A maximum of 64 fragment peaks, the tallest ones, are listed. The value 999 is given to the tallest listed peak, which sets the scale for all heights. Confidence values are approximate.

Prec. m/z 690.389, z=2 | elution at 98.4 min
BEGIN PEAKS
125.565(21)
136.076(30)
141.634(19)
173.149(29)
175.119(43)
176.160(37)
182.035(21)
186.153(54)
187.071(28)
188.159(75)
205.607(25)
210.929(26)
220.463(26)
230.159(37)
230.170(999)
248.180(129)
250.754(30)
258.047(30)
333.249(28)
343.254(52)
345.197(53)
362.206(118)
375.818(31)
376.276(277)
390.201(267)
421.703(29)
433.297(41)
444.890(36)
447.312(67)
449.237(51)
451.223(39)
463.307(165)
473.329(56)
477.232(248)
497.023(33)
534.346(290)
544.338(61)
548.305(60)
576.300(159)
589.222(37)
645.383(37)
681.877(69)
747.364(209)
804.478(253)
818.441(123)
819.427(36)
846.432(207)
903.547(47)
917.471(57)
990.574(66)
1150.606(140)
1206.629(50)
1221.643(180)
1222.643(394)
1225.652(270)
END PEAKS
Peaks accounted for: y1 376.276, y2 463.307, y3 534.346, y6 804.478, y7 903.547, y8 990.574, b1 390.201, b2 477.232, b3 576.300, b5 747.364, b6 846.432, b7 917.471, a1 362.206, a2 449.237, a3 548.305, a6 818.441, parent-17^2 681.877, whole tag 230.170
Best hit: (tmt)-C(cam)SVNGVASK(tmt) (prob. 99%)
Modified residues: a TMT 6/10/11-plex tag on the N-terminus, carbamidomethylation on C1 and a TMT 6/10/11-plex tag on K9; Monoisotopic mass: 1378.7644 Da; Matched intensity: 61%; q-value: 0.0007; Protein match: Methylcrotonoyl-CoA carboxylase subunit alpha, mitochondrial (MCCC1, Q96RQ3); Protein positions: 600-608; Species: Homo sapiens; Order not shown by the fragments: N4-G5

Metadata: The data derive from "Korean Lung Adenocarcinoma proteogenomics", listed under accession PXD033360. Sample from Homo sapiens. Enzyme: trypsin. Recorded with HCD fragmentation (instrument: Q Exactive).